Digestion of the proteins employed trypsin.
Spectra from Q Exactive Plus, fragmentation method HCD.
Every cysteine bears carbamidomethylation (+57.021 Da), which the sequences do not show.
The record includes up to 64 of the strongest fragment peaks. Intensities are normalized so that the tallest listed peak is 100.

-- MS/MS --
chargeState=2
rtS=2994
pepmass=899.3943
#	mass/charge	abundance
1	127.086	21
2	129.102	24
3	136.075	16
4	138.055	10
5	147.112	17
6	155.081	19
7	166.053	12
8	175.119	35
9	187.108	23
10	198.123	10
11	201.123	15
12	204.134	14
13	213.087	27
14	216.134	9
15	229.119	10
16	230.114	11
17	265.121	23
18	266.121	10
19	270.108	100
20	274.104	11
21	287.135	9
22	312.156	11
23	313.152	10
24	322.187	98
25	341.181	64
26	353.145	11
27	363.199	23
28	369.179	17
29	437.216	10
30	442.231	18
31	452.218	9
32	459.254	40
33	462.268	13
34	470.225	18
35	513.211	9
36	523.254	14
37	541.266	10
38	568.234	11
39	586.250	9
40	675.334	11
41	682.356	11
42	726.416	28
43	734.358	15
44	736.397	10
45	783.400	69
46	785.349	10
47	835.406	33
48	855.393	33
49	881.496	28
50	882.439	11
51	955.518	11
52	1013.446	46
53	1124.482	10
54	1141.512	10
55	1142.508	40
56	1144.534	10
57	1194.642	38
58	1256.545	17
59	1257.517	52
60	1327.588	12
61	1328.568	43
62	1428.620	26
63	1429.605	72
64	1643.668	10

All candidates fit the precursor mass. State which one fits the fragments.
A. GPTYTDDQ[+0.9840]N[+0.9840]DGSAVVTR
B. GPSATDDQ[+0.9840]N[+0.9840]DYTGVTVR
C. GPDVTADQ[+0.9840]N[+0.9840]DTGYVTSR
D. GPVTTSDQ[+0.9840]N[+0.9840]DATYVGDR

It's C: GPDVTADQ[+0.9840]N[+0.9840]DTGYVTSR. The counts of b and y ions that match are 2 for A, 3 for B, 15 for C and 2 for D.

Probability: 98%
Peak labels: 127.086 a2, 136.075 Imm-Y, 155.081 b2, 175.119 y1, 201.123 int(VT), 213.087 int(PD), 270.108 b3, 274.104 int(DTG), 312.156 int(PDV), 341.181 a4, 363.199 y3, 369.179 b4, 442.231 a5, 452.218 b5-H2O, 462.268 y4, 470.225 b5, 523.254 b6-H2O, 541.266 b6, 682.356 y6, 783.400 y7, 1013.446 y9, 1124.482 y10-H2O, 1142.508 y10, 1257.517 y11, 1328.568 y12, 1429.605 y13